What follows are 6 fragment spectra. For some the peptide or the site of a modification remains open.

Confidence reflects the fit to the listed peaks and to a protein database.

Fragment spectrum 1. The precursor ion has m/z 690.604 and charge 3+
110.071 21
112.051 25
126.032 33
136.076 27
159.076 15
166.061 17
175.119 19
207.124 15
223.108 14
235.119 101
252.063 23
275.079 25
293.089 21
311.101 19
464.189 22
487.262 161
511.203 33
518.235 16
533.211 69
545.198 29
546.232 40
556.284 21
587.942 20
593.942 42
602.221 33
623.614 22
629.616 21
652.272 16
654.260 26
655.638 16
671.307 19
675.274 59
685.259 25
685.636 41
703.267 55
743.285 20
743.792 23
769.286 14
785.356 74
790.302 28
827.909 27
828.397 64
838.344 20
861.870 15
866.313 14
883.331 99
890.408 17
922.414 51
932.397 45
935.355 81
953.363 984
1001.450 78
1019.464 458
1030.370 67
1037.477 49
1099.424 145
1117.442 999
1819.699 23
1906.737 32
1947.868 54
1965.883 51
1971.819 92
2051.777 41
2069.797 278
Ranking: {"YSTGHEYDPHNDS[+79.9663]PTNR": "firm"}
Molecular formula: C83H117N26O35P
Taxon: Exaiptasia diaphana
Order not shown by the fragments: T3-H5, P9-H10, P14-N16
Assigned peaks:
y1 +R 175.12
y4 +PTN 487.26
y5 +S[+79.9663] 654.26
y6 +D 769.29
y7 +N 883.33
y9 +PH 1117.44
y15 1819.70
y16 +S 1906.74
b5 546.23
b6 +E 675.27
b7 +Y 838.34
b8 +D 953.36
y5-H3PO4 556.28
y6-H3PO4 671.31
y7-H3PO4 785.36
y8-H3PO4 922.41
y9-H3PO4 1019.46
y9-H2O 1099.42
b8-H2O 935.36
b13-H3PO4^2 743.29
a2 223.11
a5 518.24
precursor 2069.80
internal TG 159.08
internal PH-CO 207.12
internal PH 235.12
internal DPHN 464.19
internal HEYD 545.20
imm(H) 110.07
imm(Y) 136.08
b13-H3PO4^2 iso1 743.79

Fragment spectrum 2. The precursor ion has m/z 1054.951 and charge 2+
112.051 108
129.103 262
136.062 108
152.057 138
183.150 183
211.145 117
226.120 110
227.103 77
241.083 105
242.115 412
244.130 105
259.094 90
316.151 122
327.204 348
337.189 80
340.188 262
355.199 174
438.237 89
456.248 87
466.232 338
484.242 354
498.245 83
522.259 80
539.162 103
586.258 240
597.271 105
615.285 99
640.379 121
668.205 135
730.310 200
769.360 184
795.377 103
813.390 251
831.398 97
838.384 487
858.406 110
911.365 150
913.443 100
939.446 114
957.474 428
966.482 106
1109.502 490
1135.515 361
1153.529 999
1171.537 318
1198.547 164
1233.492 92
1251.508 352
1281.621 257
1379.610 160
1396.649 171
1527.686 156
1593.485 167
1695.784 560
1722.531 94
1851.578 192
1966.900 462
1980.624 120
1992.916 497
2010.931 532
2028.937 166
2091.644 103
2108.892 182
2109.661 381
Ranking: {"SGPLEMDKPAGDGNRTS[+79.9663]PEA": "fair", "SGPLEMDKPAGDGNRT[+79.9663]SPEA": "speculative"}
Taxon: Exaiptasia diaphana
Assigned peaks (best match):
y3 +PEA 316.15
y8 911.37
y12 1251.51
y13 +K 1379.61
b3 +SGP 242.12
b4 +L 355.20
b5 +E 484.24
b6 +M 615.29
b7 +D 730.31
b8 +K 858.41
b12 1198.55
y8-H3PO4 813.39
y12-H3PO4 1153.53
y12-H2O 1233.49
y13-H3PO4 1281.62
y14-H3PO4 1396.65
y15-H3PO4 1527.69
b4-H2O 337.19
b5-H2O 466.23
b6-H2O 597.27
b17-H3PO4 1695.78
a4 327.20
a5 456.25
precursor 2108.89
internal PAG 226.12
internal PLE 340.19
internal PLEMD 586.26

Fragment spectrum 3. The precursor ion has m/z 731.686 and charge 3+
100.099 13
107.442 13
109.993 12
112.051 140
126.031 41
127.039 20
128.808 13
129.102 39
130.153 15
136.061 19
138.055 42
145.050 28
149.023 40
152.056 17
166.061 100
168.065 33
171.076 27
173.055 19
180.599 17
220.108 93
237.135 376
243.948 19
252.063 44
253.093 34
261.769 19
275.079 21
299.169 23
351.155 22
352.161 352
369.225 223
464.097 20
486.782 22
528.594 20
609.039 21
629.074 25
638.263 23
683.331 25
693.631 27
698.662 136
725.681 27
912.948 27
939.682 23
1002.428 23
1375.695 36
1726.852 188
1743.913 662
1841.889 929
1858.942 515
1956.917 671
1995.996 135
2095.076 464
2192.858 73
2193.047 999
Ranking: {"VHDPTTTSRPVSGPPQS[+79.9663]PPR": "fair", "VHDPTTTSRPVS[+79.9663]GPPQSPPR": "speculative"}
Taxon: Exaiptasia diaphana
Assigned peaks (best match):
y3 +PPR 369.23
y17 1841.89
y18 +D 1956.92
y19^3 +H 698.66
b2 +VH 237.14
b3 +D 352.16
y17-H3PO4 1743.91
y18-H3PO4 1858.94
y19-H3PO4 1996.00
b17-H3PO4 1726.85
precursor-H2O^3 725.68
precursor 2193.05
internal HD 253.09

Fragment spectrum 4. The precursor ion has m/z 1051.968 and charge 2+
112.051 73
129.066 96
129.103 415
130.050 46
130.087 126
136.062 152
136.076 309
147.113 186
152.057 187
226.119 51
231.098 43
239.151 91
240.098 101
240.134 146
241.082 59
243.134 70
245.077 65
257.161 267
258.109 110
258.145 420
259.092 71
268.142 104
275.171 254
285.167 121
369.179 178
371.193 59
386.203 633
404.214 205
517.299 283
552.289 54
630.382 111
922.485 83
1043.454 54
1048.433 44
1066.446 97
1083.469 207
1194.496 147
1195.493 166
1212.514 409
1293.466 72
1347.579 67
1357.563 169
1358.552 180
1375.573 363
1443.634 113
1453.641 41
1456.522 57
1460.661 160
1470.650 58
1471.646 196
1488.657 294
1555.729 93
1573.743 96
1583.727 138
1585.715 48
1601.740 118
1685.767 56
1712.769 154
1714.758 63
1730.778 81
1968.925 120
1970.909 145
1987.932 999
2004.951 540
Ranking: {"QRT[+79.9663]PSTGEEDEYLIEQK": "tentative", "QRTPS[+79.9663]TGEEDEYLIEQK": "tentative", "QRTPST[+79.9663]GEEDEYLIEQK": "speculative"}
Taxon: Exaiptasia diaphana
Assigned peaks (best match):
y1 +K 147.11
y2 +Q 275.17
y3 +E 404.21
y4 +I 517.30
y5 +L 630.38
y7 +EY 922.49
b2 +QR 285.17
y1-H2O 129.10
y1-NH3 130.09
y2-H2O 257.16
y2-NH3 258.15
y3-H2O 386.20
b2-NH3 268.14
b5-H3PO4 552.29
b10-H3PO4 1083.47
b11-H3PO4 1212.51
b11-NH3 1293.47
b12-H3PO4 1375.57
b12-NH3 1456.52
b13-H3PO4 1488.66
b14-H3PO4 1601.74
b15-H3PO4 1730.78
precursor-NH3^2 1043.45
internal EE-CO 231.10
internal EQ-H2O 240.10
internal EE-H2O 241.08
internal IE 243.13
internal ED 245.08
internal EQ 258.11
internal EE 259.09
internal IEQ 371.19
imm(Y) 136.08

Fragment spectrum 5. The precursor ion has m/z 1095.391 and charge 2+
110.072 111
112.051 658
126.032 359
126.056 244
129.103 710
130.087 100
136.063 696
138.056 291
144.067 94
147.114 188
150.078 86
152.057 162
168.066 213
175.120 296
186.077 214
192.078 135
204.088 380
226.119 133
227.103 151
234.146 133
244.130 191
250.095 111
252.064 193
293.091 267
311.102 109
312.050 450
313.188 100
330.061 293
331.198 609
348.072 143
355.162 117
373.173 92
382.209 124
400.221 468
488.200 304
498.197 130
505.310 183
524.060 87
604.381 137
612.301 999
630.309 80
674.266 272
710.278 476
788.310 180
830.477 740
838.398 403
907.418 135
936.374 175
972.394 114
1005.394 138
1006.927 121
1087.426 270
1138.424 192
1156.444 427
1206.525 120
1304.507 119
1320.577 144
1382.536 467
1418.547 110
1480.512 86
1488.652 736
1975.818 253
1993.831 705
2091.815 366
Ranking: {"KDEDGEGGPSDS[+79.9663]PEPDS[+79.9663]PSK": "firm"}
Molecular formula: C81H126N22O45P2
Taxon: Exaiptasia diaphana
Order not shown by the fragments: K1-D2, G5-E6, P9-S10, P13-E14, P15-D16
Assigned peaks:
y1 +K 147.11
y2 +S 234.15
y3 +P 331.20
y4 +S[+79.9663] 498.20
y6 +PD 710.28
y8 +PE 936.37
b2 +KD 244.13
b3 +E 373.17
b4 +D 488.20
b6 +GE 674.27
b8 +GG 788.31
b10 +PS 972.39
b11 +D 1087.43
b14 +S[+79.9663]PE 1480.51
y1-H2O 129.10
y1-NH3 130.09
y3-H2O 313.19
y4-H3PO4 400.22
y6-H3PO4 612.30
y8-H3PO4 838.40
y9-H3PO4 1005.39
y12-H3PO4 1304.51
y14-H3PO4 1418.55
b2-H2O 226.12
b2-NH3 227.10
b3-H2O 355.16
b12-H3PO4 1156.44
b14-H3PO4 1382.54

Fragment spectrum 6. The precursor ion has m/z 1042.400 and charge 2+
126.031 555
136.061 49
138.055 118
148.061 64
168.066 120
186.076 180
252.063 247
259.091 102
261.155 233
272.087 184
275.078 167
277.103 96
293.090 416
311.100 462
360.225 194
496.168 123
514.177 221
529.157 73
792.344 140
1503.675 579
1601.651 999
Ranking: {"S[+79.9663]DSLPGSM[+15.9949]TDS[+79.9663]NENIVNK": "speculative", "S[+79.9663]DSLPGS[+79.9663]M[+15.9949]TDSNENIVNK": "speculative", "S[+79.9663]DSLPGSM[+15.9949]T[+79.9663]DSNENIVNK": "speculative", "SDS[+79.9663]LPGSM[+15.9949]TDS[+79.9663]NENIVNK": "speculative"}
Assigned peaks (best match):
y2 +NK 261.16
y3 +V 360.23
y14 1601.65
y14-H3PO4 1503.68
b3-H3PO4 272.09

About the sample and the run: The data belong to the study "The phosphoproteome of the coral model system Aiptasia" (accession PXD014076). Organism: Exaiptasia diaphana. Urea lysis, FASP trypsin/Lys-C digestion, high pH reversed-phase fractionation, TiO2 phosphopeptide enrichment, nanoLC on C18 with Q Exactive HF (DDA) or Orbitrap Fusion Lumos (DIA). Proteins were subjected to digestion with trypsin. Processing: isotope clusters collapsed and converted to charge 1; other peaks left as measured.